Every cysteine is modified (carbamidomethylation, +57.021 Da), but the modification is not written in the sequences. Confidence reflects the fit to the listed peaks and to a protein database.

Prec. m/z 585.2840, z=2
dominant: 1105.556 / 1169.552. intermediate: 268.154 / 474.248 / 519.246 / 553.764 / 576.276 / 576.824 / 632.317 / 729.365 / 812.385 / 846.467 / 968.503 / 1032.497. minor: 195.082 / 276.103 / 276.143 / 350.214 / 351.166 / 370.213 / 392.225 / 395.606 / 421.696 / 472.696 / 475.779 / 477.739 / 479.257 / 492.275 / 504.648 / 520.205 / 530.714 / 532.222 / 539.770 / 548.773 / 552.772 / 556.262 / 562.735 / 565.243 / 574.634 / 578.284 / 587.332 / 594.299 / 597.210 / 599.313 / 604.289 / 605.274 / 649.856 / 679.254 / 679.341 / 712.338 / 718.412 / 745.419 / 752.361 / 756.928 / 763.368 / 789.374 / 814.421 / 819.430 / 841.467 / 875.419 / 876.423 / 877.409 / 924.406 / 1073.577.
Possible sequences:
1) HGVM(ox)PAWEAR [90%]
PTMs: oxidation on M4
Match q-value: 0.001
Order not fixed by the main ion series: G2-M4, A6-E8, A9-R10
Labelled peaks:
- 1169.552: precursor
- 729.365: y6
- 632.317: y5
- 576.276: precursor-H2O²⁺
- 1032.497: y9
- 474.248: b5-CH4SO
- 712.338: y6-NH3
- 924.406: b8
- 276.143: b3-H2O

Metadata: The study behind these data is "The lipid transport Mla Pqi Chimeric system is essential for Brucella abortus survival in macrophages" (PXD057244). The sample material stems from Brucella abortus. Cells lysed with DDM buffer and sonicated; avidin blocking; MpcA-StrepTag affinity purification on MagStrep XT beads; FASP tryptic digestion; LC-MS/MS on a timsTOF Pro. The protease here was trypsin. Data were collected on timsTOF Pro.